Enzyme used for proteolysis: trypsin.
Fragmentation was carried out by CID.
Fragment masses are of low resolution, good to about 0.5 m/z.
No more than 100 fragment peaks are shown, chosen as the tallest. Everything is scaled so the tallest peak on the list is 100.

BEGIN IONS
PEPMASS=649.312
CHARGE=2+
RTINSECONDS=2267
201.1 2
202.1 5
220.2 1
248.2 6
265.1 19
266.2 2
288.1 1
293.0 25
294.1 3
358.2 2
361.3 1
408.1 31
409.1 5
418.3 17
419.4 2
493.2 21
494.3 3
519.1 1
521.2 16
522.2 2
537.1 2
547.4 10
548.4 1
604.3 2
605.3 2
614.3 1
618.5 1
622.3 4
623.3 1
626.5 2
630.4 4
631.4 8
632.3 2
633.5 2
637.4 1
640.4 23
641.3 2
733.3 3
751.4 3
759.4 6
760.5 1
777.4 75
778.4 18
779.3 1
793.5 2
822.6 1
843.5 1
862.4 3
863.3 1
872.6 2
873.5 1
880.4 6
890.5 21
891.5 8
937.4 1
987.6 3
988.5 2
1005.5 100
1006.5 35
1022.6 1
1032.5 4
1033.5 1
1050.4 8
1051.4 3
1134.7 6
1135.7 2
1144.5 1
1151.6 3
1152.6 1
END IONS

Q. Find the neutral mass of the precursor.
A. 1296.609 Da, the result of (m/z minus 1.00728) times 2.

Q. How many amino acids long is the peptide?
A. 11 residues.

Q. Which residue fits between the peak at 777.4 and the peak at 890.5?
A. Taking the difference yields 113.1, in agreement with leucine or isoleucine (L/I), residue mass 113.1.

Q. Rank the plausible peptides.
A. YEDIETEGITK [confident, 99%]

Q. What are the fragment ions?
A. y2 (248.2) | a2 (265.1) | b2 (293.0) | y3 (361.3) | b3 (408.1) | b3 iso1 (409.1) | y4 (418.3) | y4 iso1 (419.4) | a4 (493.2) | b4 (521.2) | b4 iso1 (522.2) | y5 (547.4) | y5 iso1 (548.4) | a5 (622.3) | y6-H2O (630.4) | p-H2O++ (640.4) | b6-H2O (733.3) | b6 (751.4) | y7-H2O (759.4) | y7-H2O iso1 (760.5) | y7 (777.4) | y7 iso1 (778.4) | b7-H2O (862.4) | b7-H2O iso1 (863.3) | b7 (880.4) | y8 (890.5) | y8 iso1 (891.5) | y9-H2O (987.6) | y9 (1005.5) | y9 iso1 (1006.5) | b9-H2O (1032.5) | b9-H2O iso1 (1033.5) | b9 (1050.4) | b9 iso1 (1051.4) | y10 (1134.7) | y10 iso1 (1135.7) | b10 (1151.6) | b10 iso1 (1152.6)

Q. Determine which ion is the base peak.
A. The peak at m/z 1005.5 is assigned to y9, which represents the last 9 residues (DIETEGITK), charge 1+.

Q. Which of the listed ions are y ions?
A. y2, y3, y4, y5, y7, y8, y9 and y10.

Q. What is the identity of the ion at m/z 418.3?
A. That's y4 at m/z 418.3, in other words the last 4 residues (GITK), charge 1+.

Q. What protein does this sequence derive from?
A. Homoserine dehydrogenase (SAMN02745229_03844, A0A1M6F3M6, Butyrivibrio fibrisolvens), residues 215 to 225.